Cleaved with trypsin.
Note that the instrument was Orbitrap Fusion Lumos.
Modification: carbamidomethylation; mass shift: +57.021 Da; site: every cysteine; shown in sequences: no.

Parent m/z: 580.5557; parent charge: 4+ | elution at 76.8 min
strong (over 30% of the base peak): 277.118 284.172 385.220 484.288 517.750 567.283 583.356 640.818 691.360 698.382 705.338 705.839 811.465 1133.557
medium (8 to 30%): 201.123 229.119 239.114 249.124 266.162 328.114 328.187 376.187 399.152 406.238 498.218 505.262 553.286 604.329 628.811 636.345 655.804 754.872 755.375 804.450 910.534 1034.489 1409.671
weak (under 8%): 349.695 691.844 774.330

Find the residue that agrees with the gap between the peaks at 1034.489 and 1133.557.
That is a gap of 99.068, so it matches valine (V) (residue mass 99.068).

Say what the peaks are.
698.382 (y6), 567.283 (b10++), 705.839 (b12++ iso1), 705.338 (b12++), 811.465 (y7), 640.818 (b11++), 277.118 (internal FE), 385.220 (y3), 517.750 (b9++), 583.356 (y5), 284.172 (y2), 484.288 (y4), 1133.557 (b10), 1034.489 (b9), 636.345 (b5), 266.162 (y2-H2O), 910.534 (y8), 1409.671 (b12), 399.152 (internal PDDA), 229.119 (internal EV), 406.238 (y7++), 328.114 (internal PDD), 755.375 (b13++ iso1), 239.114 (internal TH), 328.187 (internal VID), 201.123 (internal VT), 754.872 (b13++), 249.124 (internal FE-CO), 498.218 (internal PDDAV), 376.187 (internal VFE), 349.695 (y6++)

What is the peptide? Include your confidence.
1. LKHEQPDDAVFEVIDVVTHK (firm, 99%)

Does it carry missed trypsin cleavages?
The count is 1, after K2.